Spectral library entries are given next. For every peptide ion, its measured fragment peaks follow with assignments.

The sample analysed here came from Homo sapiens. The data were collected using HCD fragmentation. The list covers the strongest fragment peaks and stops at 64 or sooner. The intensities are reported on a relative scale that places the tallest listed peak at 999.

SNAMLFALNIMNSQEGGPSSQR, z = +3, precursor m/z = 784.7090
m/z: 688.34 | I: 999 "y7",
m/z: 273.12 | I: 502 "b3",
m/z: 817.38 | I: 458 "y8",
m/z: 202.08 | I: 458 "b2",
m/z: 574.30 | I: 350 "y5",
m/z: 631.32 | I: 295 "y6",
m/z: 390.21 | I: 176 "y3",
m/z: 1146.52 | I: 175 "y11",
m/z: 228.14 | I: 172 "int. LN",
m/z: 1032.48 | I: 156 "y10",
m/z: 945.44 | I: 141 "y9",
m/z: 311.14 | I: 133,
m/z: 1277.56 | I: 127 "y12",
m/z: 175.12 | I: 121 "y1",
m/z: 200.14 | I: 115 "int. LN-CO",
m/z: 303.18 | I: 104 "y2",
m/z: 928.42 | I: 101 "y9-NH3",
m/z: 299.17 | I: 97 "int. ALN",
m/z: 799.37 | I: 87 "y8-H2O",
m/z: 517.25 | I: 84 "b5",
m/z: 477.24 | I: 83 "y4",
m/z: 1129.50 | I: 79 "y11-NH3",
m/z: 1260.54 | I: 74 "y12-NH3",
m/z: 404.16 | I: 73 "b4",
m/z: 287.65 | I: 73 "y5^2",
m/z: 500.22 | I: 67 "b5-NH3",
m/z: 718.33 | I: 65 "b7-NH3",
m/z: 482.21 | I: 64,
m/z: 499.23 | I: 61 "b5-H2O",
m/z: 332.20 | I: 60 "int. LFA",
m/z: 120.08 | I: 58 "imm(F)",
m/z: 216.10 | I: 58 "int. SQ",
m/z: 328.16 | I: 57,
m/z: 671.31 | I: 57 "y7-NH3",
m/z: 387.13 | I: 56 "b4-NH3",
m/z: 255.11 | I: 55 "b3-H2O",
m/z: 386.15 | I: 55 "b4-H2O",
m/z: 217.14 | I: 53 "int. ML-CO",
m/z: 369.12 | I: 50,
m/z: 246.09 | I: 47 "int. MN",
m/z: 185.06 | I: 47 "b2-NH3",
m/z: 157.06 | I: 46,
m/z: 464.22 | I: 45 "y9-H2O^2",
m/z: 647.29 | I: 44 "b6-NH3",
m/z: 424.22 | I: 44,
m/z: 412.26 | I: 44 "int. ALNI",
m/z: 735.35 | I: 44 "b7",
m/z: 359.18 | I: 44 "int. NIM",
m/z: 341.22 | I: 43 "int. LNI",
m/z: 341.18 | I: 42,
m/z: 446.25 | I: 41,
m/z: 245.13 | I: 41 "int. ML",
m/z: 183.11 | I: 40,
m/z: 557.27 | I: 40 "y5-NH3",
m/z: 219.11 | I: 40 "int. FA",
m/z: 386.20 | I: 40,
m/z: 228.10 | I: 39,
m/z: 261.16 | I: 38 "int. LF",
m/z: 664.32 | I: 38 "b6",
m/z: 559.33 | I: 38,
m/z: 542.31 | I: 37,
m/z: 317.13 | I: 37 "int. NAM",
m/z: 333.12 | I: 37 "int. MNS",
m/z: 629.27 | I: 36
Conf.: 99%

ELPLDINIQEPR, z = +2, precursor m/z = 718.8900
m/z: 326.17 | I: 999 "int. PLD",
m/z: 272.17 | I: 917 "y2",
m/z: 984.51 | I: 805 "y8",
m/z: 756.40 | I: 681 "y6",
m/z: 183.15 | I: 559 "int. LP-CO",
m/z: 869.49 | I: 436 "y7",
m/z: 529.27 | I: 395 "y4",
m/z: 136.08 | I: 303,
m/z: 215.14 | I: 248 "a2",
m/z: 1097.60 | I: 237 "y9",
m/z: 211.14 | I: 232 "int. LP",
m/z: 175.12 | I: 231 "y1",
m/z: 642.36 | I: 220 "y5",
m/z: 598.33 | I: 213 "y10^2 M+1",
m/z: 597.83 | I: 165 "y10^2",
m/z: 129.10 | I: 107,
m/z: 411.26 | I: 102,
m/z: 197.13 | I: 99,
m/z: 401.21 | I: 96 "y3",
m/z: 313.03 | I: 91,
m/z: 120.08 | I: 86,
m/z: 1194.64 | I: 86 "y10",
m/z: 658.35 | I: 83,
m/z: 739.38 | I: 70 "y6-NH3",
m/z: 243.13 | I: 68 "b2",
m/z: 273.17 | I: 67,
m/z: 201.12 | I: 59,
m/z: 110.07 | I: 58,
m/z: 561.90 | I: 50,
m/z: 225.12 | I: 50 "b2-H2O",
m/z: 130.09 | I: 50,
m/z: 475.69 | I: 47,
m/z: 183.11 | I: 46,
m/z: 444.29 | I: 46,
m/z: 173.13 | I: 44,
m/z: 255.14 | I: 42 "y2-NH3",
m/z: 370.55 | I: 40,
m/z: 289.03 | I: 40,
m/z: 159.09 | I: 37,
m/z: 200.14 | I: 36,
m/z: 187.15 | I: 34,
m/z: 186.12 | I: 31,
m/z: 213.23 | I: 31,
m/z: 122.07 | I: 25
Conf.: 99%

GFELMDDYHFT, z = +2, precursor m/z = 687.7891
m/z: 177.10 | I: 999 "a2",
m/z: 120.08 | I: 455 "imm(F)",
m/z: 205.10 | I: 411 "b2",
m/z: 110.07 | I: 401 "imm(H)",
m/z: 334.14 | I: 155 "b3",
m/z: 285.13 | I: 152 "int. HF",
m/z: 404.19 | I: 136 "y3",
m/z: 301.13 | I: 116 "int. YH",
m/z: 215.14 | I: 103 "int. EL-CO",
m/z: 634.23 | I: 98,
m/z: 102.06 | I: 93 "y1-H2O",
m/z: 531.18 | I: 85 "int. DDYH",
m/z: 662.22 | I: 79,
m/z: 257.14 | I: 74 "int. HF-CO",
m/z: 362.10 | I: 70 "int. MDD",
m/z: 416.16 | I: 54 "int. DYH",
m/z: 104.05 | I: 52 "imm(M)",
m/z: 503.19 | I: 49,
m/z: 197.13 | I: 48,
m/z: 448.20 | I: 40 "int. YHF",
m/z: 273.13 | I: 36 "int. YH-CO",
m/z: 747.32 | I: 35,
m/z: 797.31 | I: 34 "y6",
m/z: 775.31 | I: 34,
m/z: 243.13 | I: 33 "int. EL",
m/z: 928.35 | I: 31 "y7",
m/z: 267.13 | I: 30 "y2",
m/z: 567.26 | I: 30 "y4",
m/z: 136.08 | I: 30 "imm(Y)",
m/z: 386.18 | I: 28 "y3-H2O",
m/z: 678.25 | I: 28,
m/z: 809.29 | I: 27,
m/z: 277.12 | I: 27 "int. FE",
m/z: 249.12 | I: 27 "y2-H2O",
m/z: 217.14 | I: 27 "int. LM-CO",
m/z: 781.30 | I: 26,
m/z: 372.16 | I: 24,
m/z: 284.10 | I: 23,
m/z: 169.13 | I: 21,
m/z: 356.16 | I: 18,
m/z: 497.17 | I: 18,
m/z: 247.07 | I: 18 "int. MD",
m/z: 682.28 | I: 17 "y5",
m/z: 196.09 | I: 16,
m/z: 650.26 | I: 16,
m/z: 475.19 | I: 15 "int. LMDD",
m/z: 398.15 | I: 14,
m/z: 303.15 | I: 14,
m/z: 225.12 | I: 14 "int. EL-H2O",
m/z: 454.14 | I: 14,
m/z: 245.13 | I: 13 "int. LM",
m/z: 324.15 | I: 13,
m/z: 617.20 | I: 12,
m/z: 904.35 | I: 12,
m/z: 215.12 | I: 12,
m/z: 876.36 | I: 12,
m/z: 178.13 | I: 11,
m/z: 525.17 | I: 11 "int. MDDY",
m/z: 306.15 | I: 11 "a3",
m/z: 243.11 | I: 11,
m/z: 1041.44 | I: 11 "y8",
m/z: 166.06 | I: 11,
m/z: 563.22 | I: 10 "int. DYHF",
m/z: 610.26 | I: 10
Conf.: 99%

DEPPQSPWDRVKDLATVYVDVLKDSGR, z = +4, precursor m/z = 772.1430
m/z: 711.38 | I: 999 "y25^4 M+1",
m/z: 711.63 | I: 907 "y25^4 M+2",
m/z: 711.13 | I: 595 "y25^4",
m/z: 948.17 | I: 170 "y25^3 M+1",
m/z: 915.49 | I: 112 "y24^3",
m/z: 245.08 | I: 105 "b2",
m/z: 217.08 | I: 100 "a2",
m/z: 947.84 | I: 81 "y25^3",
m/z: 889.47 | I: 78 "y8",
m/z: 562.29 | I: 73 "y5",
m/z: 675.38 | I: 72 "y6",
m/z: 129.10 | I: 70,
m/z: 136.08 | I: 67 "imm(Y)",
m/z: 319.17 | I: 63 "y3",
m/z: 687.12 | I: 55 "y24^4 M+1",
m/z: 1151.61 | I: 55 "y10",
m/z: 434.20 | I: 52 "y4",
m/z: 687.37 | I: 50 "y24^4 M+2",
m/z: 988.54 | I: 48 "y9",
m/z: 1035.03 | I: 48,
m/z: 739.39 | I: 46,
m/z: 706.88 | I: 45,
m/z: 690.02 | I: 44,
m/z: 774.45 | I: 44 "y7",
m/z: 387.73 | I: 41 "y7^2",
m/z: 840.78 | I: 41 "y22^3 M+1",
m/z: 846.44 | I: 40,
m/z: 811.44 | I: 34 "y21^3",
m/z: 686.87 | I: 33 "y24^4",
m/z: 707.13 | I: 32,
m/z: 883.46 | I: 31,
m/z: 738.88 | I: 31,
m/z: 1120.65 | I: 31,
m/z: 739.14 | I: 30,
m/z: 120.08 | I: 28,
m/z: 226.12 | I: 27,
m/z: 134.99 | I: 27,
m/z: 768.41 | I: 26,
m/z: 654.34 | I: 26 "int. PWDRV",
m/z: 712.62 | I: 25,
m/z: 845.95 | I: 24,
m/z: 181.06 | I: 24,
m/z: 1034.53 | I: 24,
m/z: 927.48 | I: 24,
m/z: 797.42 | I: 23,
m/z: 846.96 | I: 21,
m/z: 840.45 | I: 21 "y22^3",
m/z: 767.89 | I: 20 "p-NH3^4",
m/z: 768.93 | I: 20,
m/z: 653.83 | I: 20,
m/z: 706.62 | I: 19,
m/z: 676.87 | I: 18,
m/z: 2711.66 | I: 18,
m/z: 576.31 | I: 18 "y10^2",
m/z: 175.12 | I: 18 "y1",
m/z: 410.20 | I: 18 "int. PPQS",
m/z: 796.91 | I: 18,
m/z: 445.24 | I: 17 "y8^2",
m/z: 1084.07 | I: 17,
m/z: 323.17 | I: 17 "int. PPQ",
m/z: 1351.72 | I: 16 "y12",
m/z: 678.71 | I: 16 "y18^3",
m/z: 159.09 | I: 16 "imm(W)",
m/z: 494.77 | I: 16 "y9^2"
Conf.: 99%